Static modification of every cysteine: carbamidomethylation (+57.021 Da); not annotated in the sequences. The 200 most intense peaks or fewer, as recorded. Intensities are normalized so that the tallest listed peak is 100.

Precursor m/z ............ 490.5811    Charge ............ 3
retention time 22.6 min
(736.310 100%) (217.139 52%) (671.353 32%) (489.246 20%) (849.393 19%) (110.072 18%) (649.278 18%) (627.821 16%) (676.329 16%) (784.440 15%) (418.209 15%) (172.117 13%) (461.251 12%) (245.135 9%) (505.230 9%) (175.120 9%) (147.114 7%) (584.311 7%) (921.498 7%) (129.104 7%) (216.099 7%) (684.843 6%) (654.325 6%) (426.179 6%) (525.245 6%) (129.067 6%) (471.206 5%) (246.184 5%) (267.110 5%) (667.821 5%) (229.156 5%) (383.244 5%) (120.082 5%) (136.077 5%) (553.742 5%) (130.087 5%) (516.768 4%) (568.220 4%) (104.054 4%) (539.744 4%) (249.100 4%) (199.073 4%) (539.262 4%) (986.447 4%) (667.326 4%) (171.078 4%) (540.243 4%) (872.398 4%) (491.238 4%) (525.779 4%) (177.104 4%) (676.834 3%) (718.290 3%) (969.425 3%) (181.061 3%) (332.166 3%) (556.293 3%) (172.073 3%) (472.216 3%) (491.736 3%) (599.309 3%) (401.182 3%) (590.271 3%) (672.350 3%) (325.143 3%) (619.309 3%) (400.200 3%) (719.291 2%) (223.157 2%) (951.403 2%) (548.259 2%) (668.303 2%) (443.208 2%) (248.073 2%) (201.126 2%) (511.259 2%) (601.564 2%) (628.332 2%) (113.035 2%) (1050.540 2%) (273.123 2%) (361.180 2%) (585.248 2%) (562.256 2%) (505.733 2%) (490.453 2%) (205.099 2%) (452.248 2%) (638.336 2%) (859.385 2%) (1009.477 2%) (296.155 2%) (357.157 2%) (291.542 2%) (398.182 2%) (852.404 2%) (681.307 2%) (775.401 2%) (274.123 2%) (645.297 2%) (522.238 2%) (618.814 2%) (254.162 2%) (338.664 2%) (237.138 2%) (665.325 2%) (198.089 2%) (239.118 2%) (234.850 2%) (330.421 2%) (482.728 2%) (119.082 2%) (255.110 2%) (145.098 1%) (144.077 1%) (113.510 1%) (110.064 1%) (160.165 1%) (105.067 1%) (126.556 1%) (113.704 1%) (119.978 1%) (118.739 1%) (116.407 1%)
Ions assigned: 147.114: y1, 246.184: y2, 383.244: y3, 671.353: y6, 784.440: y7, 921.498: y8, 461.251: y8++, 1050.540: y9, 525.779: y9++, 599.309: y10++, 627.821: y11++, 684.843: y12++, 216.099: b2, 273.123: b3, 129.104: y1-H2O, 130.087: y1-NH3, 229.156: y2-NH3, 654.325: y6-NH3, 452.248: y8-H2O++, 516.768: y9-H2O++, 618.814: y11-H2O++, 619.309: y11-NH3++, 676.329: y12-NH3++, 198.089: b2-H2O, 199.073: b2-NH3, 255.110: b3-H2O, 426.179: internal-SSNH, 471.206: internal-GFEH, 110.072: H immonium, 120.082: F immonium, 672.350: y6 isotope, 676.834: y12-NH3++ isotope
Top hit: TNGFEHISSNHVK
Est. probability: 99%
Runners-up: none found
Modified residues: none; Calculated monoisotopic mass: 1468.7059 Da; Precursor mass error: +10.6 ppm; Bond coverage: 10 of 12; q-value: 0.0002; Neutral mass: 1468.721 Da; Stretches of unproven order: S8-N10

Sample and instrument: Enzyme used for proteolysis: trypsin. Instrument: Orbitrap Fusion Lumos, HCD.